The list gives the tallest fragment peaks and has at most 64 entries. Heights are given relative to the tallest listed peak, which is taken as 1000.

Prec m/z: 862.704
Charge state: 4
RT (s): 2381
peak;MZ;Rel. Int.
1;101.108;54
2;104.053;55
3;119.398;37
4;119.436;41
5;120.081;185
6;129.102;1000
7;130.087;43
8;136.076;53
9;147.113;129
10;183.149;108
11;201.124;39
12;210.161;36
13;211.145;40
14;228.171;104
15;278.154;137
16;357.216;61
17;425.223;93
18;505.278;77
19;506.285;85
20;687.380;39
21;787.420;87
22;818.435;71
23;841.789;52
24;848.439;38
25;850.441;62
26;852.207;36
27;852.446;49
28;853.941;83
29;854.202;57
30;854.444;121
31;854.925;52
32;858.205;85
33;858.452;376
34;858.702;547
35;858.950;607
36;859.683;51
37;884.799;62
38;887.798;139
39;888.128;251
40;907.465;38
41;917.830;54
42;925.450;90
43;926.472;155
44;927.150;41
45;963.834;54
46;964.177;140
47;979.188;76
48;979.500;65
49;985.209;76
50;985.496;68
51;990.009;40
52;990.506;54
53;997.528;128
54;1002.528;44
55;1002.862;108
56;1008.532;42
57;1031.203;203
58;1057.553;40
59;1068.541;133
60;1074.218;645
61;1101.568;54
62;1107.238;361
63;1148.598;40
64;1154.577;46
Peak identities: y1 147.113; y2 278.154; y3 425.223; y8 925.450; y15^2 818.435; y18^2 990.009; y25^3 887.798; y27^3 963.834; y28^3 997.528; y29^3 1031.203; y30^3 1074.218; y31^3 1107.238; b2 228.171; b3 357.216; b7 787.420; b24^3 841.789; b25^3 884.799; b26^3 917.830; b29^3 1008.532; b30^3 1057.553; y1-H2O 129.102; y1-NH3 130.087; b2-H2O 210.161; b2-NH3 211.145; a1 101.108; precursor-H2O^4 858.205; precursor-NH3^4 858.452; Imm-M 104.053; Imm-F 120.081; precursor-NH3^4 13C 858.702; precursor-NH3^4 13C2 858.950; y25^3 13C 888.128; y18^2 13C 990.506
Candidates:
#1 KVETTIDLGLAGRDEVDRGVVAIDEVNSAFMK - probable
PTMs: none; Molecular formula: C148H247N41O51S; Protein: Methyl-accepting chemotaxis protein (MMP0413, Q6M058); Residues: 612-643; Taxon: Methanococcus maripaludis; Measured neutral mass: 3446.787 Da

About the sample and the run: Organisms in this study: Nitratidesulfovibrio vulgaris str. Hildenborough and Methanococcus maripaludis S2. Sample details: treatment: monoculture; material: whole cells; medium: CCMA medium, anaerobic, 37 °C; time: stationary phase. Protease used: trypsin. MS2 spectra: HCD, acquired on Orbitrap Exploris 480.